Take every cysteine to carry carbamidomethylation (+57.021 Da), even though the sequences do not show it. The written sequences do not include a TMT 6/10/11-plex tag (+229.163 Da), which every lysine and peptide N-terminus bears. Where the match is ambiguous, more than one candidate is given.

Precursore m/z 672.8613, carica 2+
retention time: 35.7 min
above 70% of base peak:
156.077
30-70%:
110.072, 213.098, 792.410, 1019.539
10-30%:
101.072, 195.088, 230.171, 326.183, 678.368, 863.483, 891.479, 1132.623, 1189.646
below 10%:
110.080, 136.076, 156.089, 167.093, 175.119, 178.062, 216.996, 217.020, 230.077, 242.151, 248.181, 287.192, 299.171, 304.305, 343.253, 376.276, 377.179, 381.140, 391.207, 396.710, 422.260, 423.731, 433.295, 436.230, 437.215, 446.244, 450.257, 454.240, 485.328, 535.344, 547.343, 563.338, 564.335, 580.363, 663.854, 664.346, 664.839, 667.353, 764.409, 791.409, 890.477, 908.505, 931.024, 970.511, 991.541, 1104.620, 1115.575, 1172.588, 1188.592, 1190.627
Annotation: y1 = 156.077, y2 = 213.098, y3 = 326.183, y4 = 454.240, y6 = 667.353, b1 = 287.192, b2 = 450.257, b3 = 563.338, b4 = 678.368, b5 = 792.410, b6 = 891.479, b7 = 1019.539, b8 = 1132.623, b9 = 1189.646, y2-H2O = 195.088, y4-H2O = 436.230, y4-NH3 = 437.215, a2 = 422.260, a3 = 535.344, a6 = 863.483, a7 = 991.541, prec-H2O^2+ = 663.854, prec-NH3^2+ = 664.346, int(DN) = 230.077, int(QL) = 242.151, int(QLG) = 299.171, imm Q = 101.072, imm H = 110.072, imm Y = 136.076, intact tag = 230.171
Candidate: GYLDNVQLGH
Match probability: 0.99
Other contenders: none found
Calculated monoisotopic mass: 1343.7037 Da; Precursor error: +3.3 ppm; Bonds covered: 9 of 9; Source protein: ATP-binding cassette sub-family D member 3 (Abcd3, P16970); Position in protein: 544-553; Organism: Rattus norvegicus; Measured neutral mass: 1343.708 Da; Specificity: one end was not made by the enzyme; Order not fixed by the main ion series: none

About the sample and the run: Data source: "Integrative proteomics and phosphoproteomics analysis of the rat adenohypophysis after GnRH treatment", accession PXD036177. The biological source of the sample is Rattus norvegicus. Peptides were generated by digestion with trypsin. Which instrument and fragmentation? Q Exactive HF and HCD.